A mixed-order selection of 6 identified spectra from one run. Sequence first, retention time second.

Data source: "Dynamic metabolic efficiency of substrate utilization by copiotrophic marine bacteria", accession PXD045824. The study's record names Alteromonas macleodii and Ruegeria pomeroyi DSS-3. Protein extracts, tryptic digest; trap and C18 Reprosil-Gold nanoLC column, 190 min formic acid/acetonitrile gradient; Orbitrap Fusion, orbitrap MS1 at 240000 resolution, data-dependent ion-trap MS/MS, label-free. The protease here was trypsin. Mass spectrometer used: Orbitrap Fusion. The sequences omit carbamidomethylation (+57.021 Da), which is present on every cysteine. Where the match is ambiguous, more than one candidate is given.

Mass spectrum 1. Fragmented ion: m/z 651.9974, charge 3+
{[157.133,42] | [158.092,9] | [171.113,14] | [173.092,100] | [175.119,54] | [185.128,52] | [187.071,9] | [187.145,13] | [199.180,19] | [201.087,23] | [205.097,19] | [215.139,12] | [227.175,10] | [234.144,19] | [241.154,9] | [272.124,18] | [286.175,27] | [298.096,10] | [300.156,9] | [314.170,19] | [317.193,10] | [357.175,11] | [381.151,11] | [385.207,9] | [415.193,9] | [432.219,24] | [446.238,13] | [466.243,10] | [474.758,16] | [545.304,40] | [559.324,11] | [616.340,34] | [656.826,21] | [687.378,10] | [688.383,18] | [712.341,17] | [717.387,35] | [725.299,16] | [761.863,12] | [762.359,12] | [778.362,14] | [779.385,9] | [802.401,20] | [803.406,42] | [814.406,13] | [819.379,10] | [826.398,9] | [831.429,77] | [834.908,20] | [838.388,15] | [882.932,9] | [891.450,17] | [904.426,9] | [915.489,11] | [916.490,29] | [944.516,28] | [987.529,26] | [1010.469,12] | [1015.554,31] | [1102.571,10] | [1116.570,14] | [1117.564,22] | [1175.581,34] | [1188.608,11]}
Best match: TAILDQHCAINTALQER - 99%
Marked peaks:
157.133  internal AI-CO
158.092  y1-NH3+
173.092  b2+
175.119  y1+
185.128  internal AI
199.180  internal IL-CO
227.175  internal IL
286.175  b3+
298.096  internal HC
357.175  internal LDQ
381.151  internal DQH
415.193  y3-NH3+
432.219  y3+
545.304  y4+
616.340  y5+
656.826  y11++
712.341  y12-NH3++
717.387  y6+
778.362  y13++
814.406  y7-NH3+
826.398  y14-NH3++
831.429  y7+
834.908  y14++
882.932  y15-NH3++
891.450  y15++
944.516  y8+
1010.469  b9+
1015.554  y9+
1175.581  y10+
Retention time: 80.4 min

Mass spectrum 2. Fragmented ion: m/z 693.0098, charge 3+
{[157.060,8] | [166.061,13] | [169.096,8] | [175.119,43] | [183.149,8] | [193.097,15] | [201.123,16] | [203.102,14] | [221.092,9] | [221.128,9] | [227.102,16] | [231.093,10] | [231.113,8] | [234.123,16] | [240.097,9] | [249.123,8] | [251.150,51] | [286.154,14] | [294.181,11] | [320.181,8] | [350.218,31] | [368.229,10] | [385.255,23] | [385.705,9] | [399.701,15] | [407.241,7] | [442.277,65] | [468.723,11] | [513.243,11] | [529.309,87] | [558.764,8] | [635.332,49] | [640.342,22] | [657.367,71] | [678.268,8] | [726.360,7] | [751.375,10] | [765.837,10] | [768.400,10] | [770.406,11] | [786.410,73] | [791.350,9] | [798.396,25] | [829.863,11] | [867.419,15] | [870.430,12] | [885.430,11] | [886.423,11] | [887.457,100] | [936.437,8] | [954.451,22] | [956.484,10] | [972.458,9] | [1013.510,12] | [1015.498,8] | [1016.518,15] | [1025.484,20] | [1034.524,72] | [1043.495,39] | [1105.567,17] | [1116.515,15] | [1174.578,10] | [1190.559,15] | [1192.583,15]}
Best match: IHVGPMYSSAFTEQSGPLR - 99%
Marked peaks:
175.119  y1+
221.128  internal FT-CO
231.113  internal FT-H2O
249.123  internal FT
251.150  b2+
320.181  y6-H2O++
350.218  b3+
368.229  y3-NH3+
385.255  y3+
399.701  b7++
407.241  b4+
442.277  y4+
513.243  b10-H2O++
529.309  y5+
635.332  b6+
640.342  y6-NH3+
657.367  y6+
768.400  y7-H2O+
786.410  y7+
798.396  b7+
867.419  b8-H2O+
870.430  y8-NH3+
885.430  b8+
887.457  y8+
954.451  b9-H2O+
972.458  b9+
1015.498  a10+
1016.518  y9-H2O+
1025.484  b10-H2O+
1034.524  y9+
1043.495  b10+
1105.567  y10+
1174.578  y11-H2O+
1190.559  b11+
Retention time: 91.2 min

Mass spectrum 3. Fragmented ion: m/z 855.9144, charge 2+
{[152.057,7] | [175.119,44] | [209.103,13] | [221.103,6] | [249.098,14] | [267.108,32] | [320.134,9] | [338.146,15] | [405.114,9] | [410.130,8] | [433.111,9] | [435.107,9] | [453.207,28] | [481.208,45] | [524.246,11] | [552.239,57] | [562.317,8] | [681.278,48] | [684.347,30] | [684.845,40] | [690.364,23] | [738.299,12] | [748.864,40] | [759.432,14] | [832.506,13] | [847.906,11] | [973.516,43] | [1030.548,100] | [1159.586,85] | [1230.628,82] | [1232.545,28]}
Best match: VDEHAEGPSVQMQKR - 99%
Marked peaks:
175.119  y1+
209.103  internal HA
249.098  internal EH-H2O
267.108  internal EH
320.134  internal EHA-H2O
338.146  internal EHA
453.207  a4+
481.208  b4+
524.246  a5+
552.239  b5+
562.317  y4+
681.278  b6+
684.347  y12++
684.845  y12++ isotope
690.364  y5+
738.299  b7+
748.864  y13++
973.516  y8+
1030.548  y9+
1159.586  y10+
1230.628  y11+
Retention time: 40.5 min

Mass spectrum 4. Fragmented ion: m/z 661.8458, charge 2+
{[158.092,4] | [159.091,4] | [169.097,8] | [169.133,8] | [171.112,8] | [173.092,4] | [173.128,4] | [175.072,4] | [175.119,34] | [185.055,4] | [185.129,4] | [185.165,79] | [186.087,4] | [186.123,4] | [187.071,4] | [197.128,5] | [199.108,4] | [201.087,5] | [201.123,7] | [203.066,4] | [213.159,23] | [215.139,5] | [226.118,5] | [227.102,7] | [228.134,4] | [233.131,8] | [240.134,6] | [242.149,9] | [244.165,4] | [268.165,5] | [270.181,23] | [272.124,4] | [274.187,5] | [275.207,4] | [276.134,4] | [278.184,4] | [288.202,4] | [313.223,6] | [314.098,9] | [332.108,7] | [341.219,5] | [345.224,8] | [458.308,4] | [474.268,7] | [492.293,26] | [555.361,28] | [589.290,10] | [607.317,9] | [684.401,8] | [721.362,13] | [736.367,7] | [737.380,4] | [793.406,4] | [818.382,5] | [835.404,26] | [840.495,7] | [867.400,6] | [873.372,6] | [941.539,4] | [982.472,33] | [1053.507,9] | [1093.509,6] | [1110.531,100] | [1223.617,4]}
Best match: VIGAFNNDFAVR - 99%
Marked peaks:
158.092  y1-NH3+
171.112  internal IG
175.119  y1+
185.165  a2+
213.159  b2+
242.149  internal IGA
270.181  b3+
274.187  y2+
276.134  internal GAF
313.223  a4+
341.219  b4+
345.224  y3+
492.293  y4+
607.317  y5+
721.362  y6+
818.382  y7-NH3+
835.404  y7+
982.472  y8+
1053.507  y9+
1093.509  y10-NH3+
1110.531  y10+
1223.617  y11+
Probable second peptide in the scan: DSEIEKPELTGVEPAVLR, charge 3, m/z 661.35; its peaks: b2+ 203.066, y2+ 288.202, b3+ 332.108, y4+ 458.308, y5+ 555.361, y6+ 684.401, y8+ 840.495, y9+ 941.539
Retention time: 90.6 min

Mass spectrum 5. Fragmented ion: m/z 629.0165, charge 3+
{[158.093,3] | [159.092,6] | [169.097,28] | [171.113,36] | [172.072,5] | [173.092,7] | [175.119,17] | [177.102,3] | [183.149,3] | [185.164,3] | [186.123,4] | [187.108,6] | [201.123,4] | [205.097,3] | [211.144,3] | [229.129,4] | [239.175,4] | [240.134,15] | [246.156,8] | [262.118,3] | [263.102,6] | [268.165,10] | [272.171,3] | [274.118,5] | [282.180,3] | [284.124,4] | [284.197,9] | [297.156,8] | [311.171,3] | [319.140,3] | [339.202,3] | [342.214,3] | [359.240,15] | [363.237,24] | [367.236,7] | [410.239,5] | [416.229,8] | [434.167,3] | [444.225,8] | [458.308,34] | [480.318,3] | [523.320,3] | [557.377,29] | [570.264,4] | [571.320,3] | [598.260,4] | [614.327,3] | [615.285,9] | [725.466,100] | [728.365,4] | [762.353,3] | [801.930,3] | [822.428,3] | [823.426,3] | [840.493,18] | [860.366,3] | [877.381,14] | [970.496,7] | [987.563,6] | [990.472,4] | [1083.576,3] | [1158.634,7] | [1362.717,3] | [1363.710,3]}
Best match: AVLPAAGFGNFDPAVVIAR - 99%
Marked peaks:
158.093  y1-NH3+
169.097  internal PA
171.113  b2+
172.072  internal GN
175.119  y1+
177.102  internal GF-CO
183.149  internal LP-CO
205.097  internal GF
211.144  internal LP
229.129  y2-NH3+
240.134  internal PAA
246.156  y2+
262.118  internal NF
263.102  internal FD
268.165  internal PAV
282.180  internal LPA
284.124  internal DPA
284.197  b3+
297.156  internal PAAG
319.140  internal FGN
342.214  y3-NH3+
359.240  y3+
363.237  y7++
367.236  internal PAVV
434.167  internal GNFD
444.225  internal PAAGF
458.308  y4+
480.318  internal PAVVI
523.320  b6+
557.377  y5+
725.466  y7+
840.493  y8+
987.563  y9+
1158.634  y11+
1362.717  y13+
1363.710  y13+ isotope
Retention time: 123.6 min

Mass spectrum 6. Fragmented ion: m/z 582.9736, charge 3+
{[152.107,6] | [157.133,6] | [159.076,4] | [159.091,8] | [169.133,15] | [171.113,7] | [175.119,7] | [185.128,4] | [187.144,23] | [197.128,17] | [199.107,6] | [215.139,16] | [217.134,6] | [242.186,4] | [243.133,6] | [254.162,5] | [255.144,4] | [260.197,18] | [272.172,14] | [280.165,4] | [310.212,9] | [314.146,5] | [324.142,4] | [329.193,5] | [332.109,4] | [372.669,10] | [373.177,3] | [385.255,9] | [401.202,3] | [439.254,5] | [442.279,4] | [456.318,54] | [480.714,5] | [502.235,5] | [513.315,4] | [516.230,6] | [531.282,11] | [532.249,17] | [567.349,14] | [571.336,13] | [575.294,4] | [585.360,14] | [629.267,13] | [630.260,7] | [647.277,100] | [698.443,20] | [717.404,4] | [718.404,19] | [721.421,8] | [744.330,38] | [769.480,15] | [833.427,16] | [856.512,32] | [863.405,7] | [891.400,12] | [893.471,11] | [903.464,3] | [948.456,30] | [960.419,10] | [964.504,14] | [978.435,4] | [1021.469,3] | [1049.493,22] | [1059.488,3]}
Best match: RPYDDPFSAIEPVLK - 99%
Marked peaks:
157.133  internal AI-CO
159.076  internal SA
169.133  internal PV-CO
185.128  internal AI
197.128  internal PV
215.139  internal IE-CO
242.186  y2-H2O+
243.133  internal IE
254.162  b2+
260.197  y2+
310.212  internal PVL
324.142  b5++
372.669  b6++
401.202  internal SAIE
439.254  internal IEPV
456.318  y4+
480.714  b8-H2O++
516.230  b9-H2O++
532.249  b4+
567.349  y5-H2O+
585.360  y5+
629.267  b5-H2O+
647.277  b5+
698.443  y6+
744.330  b6+
769.480  y7+
856.512  y8+
863.405  a7+
891.400  b7+
960.419  b8-H2O+
978.435  b8+
Retention time: 108.7 min